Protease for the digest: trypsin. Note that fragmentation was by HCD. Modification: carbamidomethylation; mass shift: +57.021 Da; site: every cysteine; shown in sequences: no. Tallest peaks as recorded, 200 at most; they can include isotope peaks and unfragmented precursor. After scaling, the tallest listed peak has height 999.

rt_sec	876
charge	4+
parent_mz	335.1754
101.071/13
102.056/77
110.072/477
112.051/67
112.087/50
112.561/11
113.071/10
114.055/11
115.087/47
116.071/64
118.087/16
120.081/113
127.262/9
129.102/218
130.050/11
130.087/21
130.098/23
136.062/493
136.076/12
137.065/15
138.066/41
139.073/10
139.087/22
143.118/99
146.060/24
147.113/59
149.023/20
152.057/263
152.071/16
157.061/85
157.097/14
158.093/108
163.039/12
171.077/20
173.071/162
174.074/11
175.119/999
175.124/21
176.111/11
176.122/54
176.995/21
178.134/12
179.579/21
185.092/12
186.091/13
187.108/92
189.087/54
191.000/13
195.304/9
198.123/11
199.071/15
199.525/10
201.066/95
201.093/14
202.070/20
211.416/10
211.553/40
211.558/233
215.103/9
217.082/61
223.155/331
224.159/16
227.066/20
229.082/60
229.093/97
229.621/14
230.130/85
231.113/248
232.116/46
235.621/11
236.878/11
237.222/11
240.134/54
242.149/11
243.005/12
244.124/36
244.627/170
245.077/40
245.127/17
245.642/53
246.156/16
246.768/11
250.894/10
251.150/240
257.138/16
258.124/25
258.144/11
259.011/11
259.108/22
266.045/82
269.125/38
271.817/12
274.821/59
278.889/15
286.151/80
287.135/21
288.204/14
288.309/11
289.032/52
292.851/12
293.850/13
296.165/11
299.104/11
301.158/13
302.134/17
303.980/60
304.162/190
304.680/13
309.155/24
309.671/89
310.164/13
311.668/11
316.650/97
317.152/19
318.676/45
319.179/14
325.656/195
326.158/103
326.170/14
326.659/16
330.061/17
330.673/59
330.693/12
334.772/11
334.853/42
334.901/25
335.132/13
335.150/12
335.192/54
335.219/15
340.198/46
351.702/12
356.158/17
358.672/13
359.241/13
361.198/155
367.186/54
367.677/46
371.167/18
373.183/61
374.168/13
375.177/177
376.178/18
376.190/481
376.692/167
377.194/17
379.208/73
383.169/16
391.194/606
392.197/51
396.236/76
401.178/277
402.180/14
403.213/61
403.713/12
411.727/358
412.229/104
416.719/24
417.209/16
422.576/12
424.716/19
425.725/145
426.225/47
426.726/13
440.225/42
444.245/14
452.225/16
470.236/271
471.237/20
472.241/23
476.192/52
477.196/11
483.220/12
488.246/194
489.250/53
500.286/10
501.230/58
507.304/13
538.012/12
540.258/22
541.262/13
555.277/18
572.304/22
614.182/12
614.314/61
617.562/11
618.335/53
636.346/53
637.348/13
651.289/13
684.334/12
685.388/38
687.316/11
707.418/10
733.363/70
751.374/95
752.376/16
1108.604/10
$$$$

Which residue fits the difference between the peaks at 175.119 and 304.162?
Difference 129.043, in line with glutamate (E) (residue mass 129.043).

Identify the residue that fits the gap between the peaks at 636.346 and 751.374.
The interval measures 115.028 and matches aspartate (D), residue mass 115.027.

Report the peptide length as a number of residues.
The peptide is 11 residues long.

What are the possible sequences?
HIQKEDVPSER
Estimated confidence: 99%
Alternative assignments: none

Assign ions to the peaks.
- 175.119: y1
- 391.194: y3
- 376.190: b6^2
- 110.072: immonium H
- 223.155: a2
- 470.236: y4-H2O
- 251.150: b2
- 488.246: y4
- 304.162: y2
- 244.627: y4^2
- 376.692: b6^2 isotope
- 361.198: b3-H2O
- 425.725: b7^2
- 158.093: y1-NH3
- 751.374: b6
- 187.108: internal-DV-CO
- 309.671: b5-H2O^2
- 286.151: y2-H2O
- 102.056: immonium E
- 379.208: b3
- 733.363: b6-H2O
- 373.183: y3-H2O
- 217.082: internal-SE
- 330.673: prec-H2O^4
- 501.230: internal-QKED
- 189.087: internal-SE-CO
- 176.122: y1 isotope
- 367.186: b6-H2O^2
- 240.134: internal-KE-H2O
- 489.250: y4 isotope
- 618.335: b5-H2O
- 636.346: b5
- 245.642: b4-NH3^2
- 392.197: y3 isotope
- 112.087: immonium R-NH3
- 426.225: b7^2 isotope
- 367.677: b6-NH3^2
- 318.676: b5^2
- 245.077: internal-ED
- 416.719: b7-H2O^2
- 472.241: internal-KEDV
- 287.135: y2-NH3
- 471.237: y4-H2O isotope
- 227.066: internal-ED-H2O
- 377.194: b6^2 2nd isotope
- 245.127: y4^2 isotope
- 224.159: a2 isotope
- 417.209: b7-NH3^2
- 752.376: b6 isotope
- 199.071: internal-SE-H2O
- 319.179: b5^2 isotope
- 157.097: internal-PS-CO
- 310.164: b5-NH3^2
- 101.071: immonium Q
- 374.168: y3-NH3
- 507.304: b4
- 637.348: b5 isotope
- 426.726: b7^2 2nd isotope
- 185.092: internal-PS
- 684.334: y6-H2O
- 235.621: y4-H2O^2
- 258.144: internal-KE
- 242.149: internal-IQ
- 215.103: internal-DV

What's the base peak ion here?
You are looking at y1 at m/z 175.119, which corresponds to the last residue (R), charge 1+.